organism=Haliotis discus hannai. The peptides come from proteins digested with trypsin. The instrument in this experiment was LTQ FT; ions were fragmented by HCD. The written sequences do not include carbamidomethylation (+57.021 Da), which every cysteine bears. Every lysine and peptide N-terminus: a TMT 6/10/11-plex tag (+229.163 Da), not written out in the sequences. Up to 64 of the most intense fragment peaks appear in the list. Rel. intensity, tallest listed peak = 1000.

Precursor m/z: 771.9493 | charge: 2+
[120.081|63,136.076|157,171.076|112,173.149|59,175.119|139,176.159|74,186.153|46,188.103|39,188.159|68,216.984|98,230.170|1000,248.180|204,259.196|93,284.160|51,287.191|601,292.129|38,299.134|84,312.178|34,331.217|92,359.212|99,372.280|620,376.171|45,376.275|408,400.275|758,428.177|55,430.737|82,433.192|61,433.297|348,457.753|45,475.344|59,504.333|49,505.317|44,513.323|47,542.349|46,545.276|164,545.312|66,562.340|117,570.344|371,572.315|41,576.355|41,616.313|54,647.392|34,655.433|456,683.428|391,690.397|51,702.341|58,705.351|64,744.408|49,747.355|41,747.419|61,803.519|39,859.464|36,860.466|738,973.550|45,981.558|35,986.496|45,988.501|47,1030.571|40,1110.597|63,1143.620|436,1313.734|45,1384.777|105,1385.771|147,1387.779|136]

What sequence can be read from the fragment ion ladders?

From precursor m/z 771.9493 and charge 2+, the neutral mass comes to 1541.884 Da.

y series, reading in from the C-terminus, initial value water plus a proton (19.018):
y1 376.275: +357.257 = K(+229.16)
y2 433.297: +57.022 = G
y3 562.340: +129.043 = E
y4 690.397: +128.057 = Q
y5 747.419: +57.022 = G
y6 860.466: +113.047 = P(+15.99)
y7 973.550: +113.084 = L/I
y8 1030.571: +57.021 = G
y9 1143.620: +113.049 = P(+15.99)
From: last y ion; to: whole peptide (MH+); difference: 399.27 = a gap that fits A + V, or G + L/I, after taking off the terminal +229.16 (order open)

Take a proton (1.007) as the start and read the b series from the N-terminus:
b1 287.191: +286.184 = G with the terminal +229.16
b2 400.275: +113.084 = L/I
b3 513.323: +113.048 = P(+15.99)
b4 570.344: +57.021 = G
b5 683.428: +113.084 = L/I
b(n) 981.558: +298.130 = an unresolved gap
b(n) 1110.597: +129.039 = E
Subtracting water and the last b ion from MH+: 414.28 = a gap that fits G + K(+229.16) (order open)

Record: peptide GLP[Oxidation]GLP[Oxidation]GQEGK, matched; mass 1541.882 Da, calculated. The mass differences alone cannot distinguish L from I.

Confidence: fairly high, 90%
Peak identities: 171.076 (internal P[Oxidation]G), 230.170 (whole tag), 259.196 (a1+), 284.160 (internal LP[Oxidation]G), 287.191 (b1+), 299.134 (internal P[Oxidation]GQ), 372.280 (a2+), 376.275 (y1+), 400.275 (b2+), 428.177 (internal P[Oxidation]GQE), 430.737 (y6++), 433.297 (y2+), 513.323 (b3+), 542.349 (a4+), 545.312 (y3-NH3+), 562.340 (y3+), 570.344 (b4+), 572.315 (y9++), 655.433 (a5+), 683.428 (b5+), 690.397 (y4+), 747.419 (y5+), 860.466 (y6+), 973.550 (y7+), 981.558 (b8+), 1030.571 (y8+), 1110.597 (b9+), 1143.620 (y9+)